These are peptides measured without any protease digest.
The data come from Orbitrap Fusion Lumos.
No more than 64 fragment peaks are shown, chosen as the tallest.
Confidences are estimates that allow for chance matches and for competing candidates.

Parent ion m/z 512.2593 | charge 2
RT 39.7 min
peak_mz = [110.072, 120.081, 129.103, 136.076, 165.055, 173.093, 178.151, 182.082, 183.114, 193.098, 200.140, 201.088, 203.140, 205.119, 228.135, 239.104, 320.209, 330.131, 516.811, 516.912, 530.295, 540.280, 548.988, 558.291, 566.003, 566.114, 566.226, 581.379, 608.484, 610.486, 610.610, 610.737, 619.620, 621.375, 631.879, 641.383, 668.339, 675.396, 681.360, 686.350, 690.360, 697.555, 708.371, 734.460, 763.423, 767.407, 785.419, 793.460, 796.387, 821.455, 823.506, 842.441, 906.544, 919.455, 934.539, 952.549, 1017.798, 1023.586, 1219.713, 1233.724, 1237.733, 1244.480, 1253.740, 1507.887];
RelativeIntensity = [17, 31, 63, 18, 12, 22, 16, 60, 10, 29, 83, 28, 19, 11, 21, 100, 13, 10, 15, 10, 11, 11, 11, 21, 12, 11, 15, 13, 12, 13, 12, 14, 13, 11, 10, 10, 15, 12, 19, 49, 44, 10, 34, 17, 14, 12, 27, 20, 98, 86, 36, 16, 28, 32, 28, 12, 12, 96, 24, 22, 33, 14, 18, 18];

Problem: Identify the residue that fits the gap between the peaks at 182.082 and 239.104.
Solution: Spacing 57.022 -> glycine (G), residue mass 57.021.

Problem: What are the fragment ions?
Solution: y1 +Y (182.08); y2 +G (239.10); y6 (681.36); y7 +D (796.39); b2 +NL (228.14); b6 (686.35); b7 +V (785.42); b8 +G (842.44); b6-H2O (668.34); b7-H2O (767.41); a2 (200.14); immonium Y (136.08)

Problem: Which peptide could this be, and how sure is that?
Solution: NLDKNTVGY
Probability: 99%